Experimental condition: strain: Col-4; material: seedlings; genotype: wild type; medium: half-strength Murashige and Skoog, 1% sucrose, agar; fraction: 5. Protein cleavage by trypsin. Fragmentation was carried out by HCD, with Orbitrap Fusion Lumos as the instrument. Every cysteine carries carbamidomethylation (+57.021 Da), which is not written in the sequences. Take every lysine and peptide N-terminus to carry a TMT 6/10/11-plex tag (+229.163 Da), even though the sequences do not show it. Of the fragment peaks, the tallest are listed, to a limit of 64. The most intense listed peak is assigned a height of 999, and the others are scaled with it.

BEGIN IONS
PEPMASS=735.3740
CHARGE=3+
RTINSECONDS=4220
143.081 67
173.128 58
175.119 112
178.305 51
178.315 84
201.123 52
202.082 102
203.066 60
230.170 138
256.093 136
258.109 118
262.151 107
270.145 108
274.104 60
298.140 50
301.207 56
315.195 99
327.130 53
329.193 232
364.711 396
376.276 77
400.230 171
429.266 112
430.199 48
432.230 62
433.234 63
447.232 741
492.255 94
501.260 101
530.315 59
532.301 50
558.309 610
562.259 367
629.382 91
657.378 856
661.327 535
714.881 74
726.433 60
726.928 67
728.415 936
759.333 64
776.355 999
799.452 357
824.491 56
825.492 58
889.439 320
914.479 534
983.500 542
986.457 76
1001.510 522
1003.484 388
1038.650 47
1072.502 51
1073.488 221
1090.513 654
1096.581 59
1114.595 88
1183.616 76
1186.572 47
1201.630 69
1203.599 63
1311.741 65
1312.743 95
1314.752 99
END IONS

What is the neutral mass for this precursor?
The m/z less the proton mass (1.00728), all multiplied by 3, is 2203.100 Da.

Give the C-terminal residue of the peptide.
R, arginine.

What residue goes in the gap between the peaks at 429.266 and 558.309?
The difference is 129.043, which corresponds to glutamate (E), residue mass 129.043.

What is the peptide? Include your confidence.
AQEVAADSLSNLDVDGQSR
Estimated confidence: 99%

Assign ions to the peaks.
[(776.36, "y7"), (728.42, "b5"), (657.38, "b4"), (447.23, "y4"), (1090.51, "y10"), (558.31, "b3"), (983.50, "b8-H2O"), (661.33, "y6"), (914.48, "b7"), (1001.51, "b8"), (1003.48, "y9"), (562.26, "y5"), (799.45, "b6"), (889.44, "y8"), (1073.49, "y10-NH3"), (230.17, "tag ion"), (256.09, "int ADS-H2O"), (258.11, "int QE"), (175.12, "y1"), (429.27, "b2"), (262.15, "y2"), (202.08, "int SN"), (629.38, "a4"), (1114.60, "b9"), (1183.62, "b10-H2O"), (986.46, "y9-NH3"), (1201.63, "b10"), (143.08, "int AA"), (759.33, "y7-NH3"), (1203.60, "y11"), (274.10, "int ADS"), (203.07, "int DS"), (1096.58, "b9-H2O"), (530.32, "a3"), (173.13, "int SL-CO"), (301.21, "b1"), (201.12, "int SL"), (1072.50, "y10-H2O"), (1186.57, "y11-NH3")]

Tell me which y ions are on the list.
y1, y2, y4, y5, y6, y7, y8, y9, y10 and y11.

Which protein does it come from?
Protein CROWDED NUCLEI 1 (CRWN1, F4HRT5), residues 876 to 894 (not unique: other genes encoding it, 1).

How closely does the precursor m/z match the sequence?
Referenced to the computed m/z of 735.3713, the error is +3.7 ppm.

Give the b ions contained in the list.
b1, b2, b3, b4, b5, b6, b7, b8, b9 and b10.